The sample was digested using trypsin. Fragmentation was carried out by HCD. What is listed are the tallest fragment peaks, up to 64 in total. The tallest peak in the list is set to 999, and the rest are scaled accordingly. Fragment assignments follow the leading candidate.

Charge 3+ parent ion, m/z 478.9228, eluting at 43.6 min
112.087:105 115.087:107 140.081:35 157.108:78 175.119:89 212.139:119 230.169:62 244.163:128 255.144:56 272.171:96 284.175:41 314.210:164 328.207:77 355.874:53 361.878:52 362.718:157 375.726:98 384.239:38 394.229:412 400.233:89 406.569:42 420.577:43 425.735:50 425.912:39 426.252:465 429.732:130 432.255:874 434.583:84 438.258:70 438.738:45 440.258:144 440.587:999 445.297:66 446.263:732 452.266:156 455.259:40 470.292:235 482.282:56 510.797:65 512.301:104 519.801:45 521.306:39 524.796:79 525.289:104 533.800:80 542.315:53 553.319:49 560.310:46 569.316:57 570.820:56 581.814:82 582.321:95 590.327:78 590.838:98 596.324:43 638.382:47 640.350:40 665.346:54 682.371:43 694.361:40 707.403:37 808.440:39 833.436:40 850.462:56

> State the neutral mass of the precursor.
1433.747 Da, which is the difference m/z − 1.00728 multiplied by 3.

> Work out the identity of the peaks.
175.119 [y1 +R], 272.171 [y2 +P], 542.315 [y5 +GGR], 244.163 [b2++ +(+229.16)-TR], 328.207 [b4++ +PA], 157.108 [y1-H2O], 255.144 [y2-NH3], 525.289 [y5-NH3], 596.324 [y6-NH3], 682.371 [y7-H3PO4], 850.462 [y9-H3PO4], 425.735 [y9-H3PO4++], 470.292 [b2-NH3], 284.175 [b3-NH3++], 638.382 [b4-NH3], 362.718 [b5-H3PO4++], 455.259 [b8-H3PO4++], 446.263 [precursor-H3PO4+++], 112.087 [imm. R-NH3], 230.169 [cleaved tag]

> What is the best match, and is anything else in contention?
(+229.16)-TRPAS(+79.97)AGGRPR [99%]

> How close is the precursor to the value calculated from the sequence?
The calculated m/z is 478.9225, so the error is +0.7 ppm.

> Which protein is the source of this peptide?
Uncharacterized protein (CHLRE_03g180900v5, A0A2K3DXR2), residues 25 to 35.

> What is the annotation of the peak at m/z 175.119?
m/z 175.119, ion y1, the last residue (R), charge 1+.

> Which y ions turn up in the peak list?
y1, y2 and y5.